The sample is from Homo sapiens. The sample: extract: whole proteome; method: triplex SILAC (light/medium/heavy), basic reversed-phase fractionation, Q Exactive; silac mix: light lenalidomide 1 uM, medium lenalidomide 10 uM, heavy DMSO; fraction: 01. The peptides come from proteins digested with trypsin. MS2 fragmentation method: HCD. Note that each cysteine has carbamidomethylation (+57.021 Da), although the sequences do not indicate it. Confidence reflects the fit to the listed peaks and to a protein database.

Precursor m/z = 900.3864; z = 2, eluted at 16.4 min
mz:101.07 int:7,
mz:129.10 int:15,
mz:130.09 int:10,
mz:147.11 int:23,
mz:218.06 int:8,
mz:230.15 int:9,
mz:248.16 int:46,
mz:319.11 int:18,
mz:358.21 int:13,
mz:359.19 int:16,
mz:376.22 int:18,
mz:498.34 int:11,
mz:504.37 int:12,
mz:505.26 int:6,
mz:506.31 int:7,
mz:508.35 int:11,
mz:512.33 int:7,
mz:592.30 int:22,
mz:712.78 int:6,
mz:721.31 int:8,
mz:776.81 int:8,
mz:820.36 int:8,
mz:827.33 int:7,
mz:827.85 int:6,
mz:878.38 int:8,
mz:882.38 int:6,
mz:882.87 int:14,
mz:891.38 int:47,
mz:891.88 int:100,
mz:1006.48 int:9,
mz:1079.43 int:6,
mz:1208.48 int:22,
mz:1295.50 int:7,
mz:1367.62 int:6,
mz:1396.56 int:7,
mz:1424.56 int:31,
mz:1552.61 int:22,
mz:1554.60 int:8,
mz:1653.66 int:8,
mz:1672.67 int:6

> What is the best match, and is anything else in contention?
CGTNTMEREESEQTK
Certainty: 99%

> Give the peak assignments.
imm Q (101.07); y1-18 (129.10); y1-17 (130.09); y1 (147.11); b2 (218.06); y2-18 (230.15); y2 (248.16); b3 (319.11); y3-18 (358.21); y3-17 (359.19); y3 (376.22); y4 (505.26); y5 (592.30); b12^2 (712.78); b13^2 (776.81); y14^2 (820.36); b14^2 (827.33); parent-18^2 (891.38); parent-17^2 (891.88); y8 (1006.48); b9 (1079.43); b10 (1208.48); b11 (1295.50); y11 (1367.62); a12 (1396.56); b12 (1424.56); b13 (1552.61); b14 (1653.66)